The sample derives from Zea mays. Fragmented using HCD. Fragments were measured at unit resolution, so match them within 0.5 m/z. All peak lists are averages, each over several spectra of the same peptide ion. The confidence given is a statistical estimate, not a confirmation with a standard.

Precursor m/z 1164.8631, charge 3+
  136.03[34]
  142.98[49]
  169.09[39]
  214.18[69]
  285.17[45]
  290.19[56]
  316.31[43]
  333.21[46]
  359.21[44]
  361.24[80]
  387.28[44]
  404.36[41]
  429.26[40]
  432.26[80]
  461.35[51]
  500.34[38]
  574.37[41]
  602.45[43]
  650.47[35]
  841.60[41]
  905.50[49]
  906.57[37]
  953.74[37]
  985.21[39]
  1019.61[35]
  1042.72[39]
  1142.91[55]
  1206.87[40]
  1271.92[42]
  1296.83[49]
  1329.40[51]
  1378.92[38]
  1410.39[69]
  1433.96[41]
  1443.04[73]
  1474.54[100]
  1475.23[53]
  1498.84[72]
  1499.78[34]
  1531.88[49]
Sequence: AAAFALGAYDEGASLDVGSLDSDFEN(+0.98)PM(+15.99)AEGTRK 99%
Modified residues: deamidation on N26 and oxidation on M28
Explained intensity: 48%
Bonds covered: 14 of 33
Peak labels:
| m/z | ion |
|---|---|
| 404.36 | y3 |
| 461.35 | y4 |
| 905.50 | y8 |
| 1296.83 | y11 |
| 1498.84 | y13 |
| 1142.91 | y21²⁺ |
| 1206.87 | y23²⁺ |
| 1271.92 | y24²⁺ |
| 1329.40 | y25²⁺ |
| 1474.54 | y28²⁺ |
| 214.18 | b3 |
| 361.24 | b4 |
| 432.26 | b5 |
| 602.45 | b7 |
| 285.17 | y2-H2O |
| 136.03 | immonium Y |
| 1499.78 | y13 iso1 |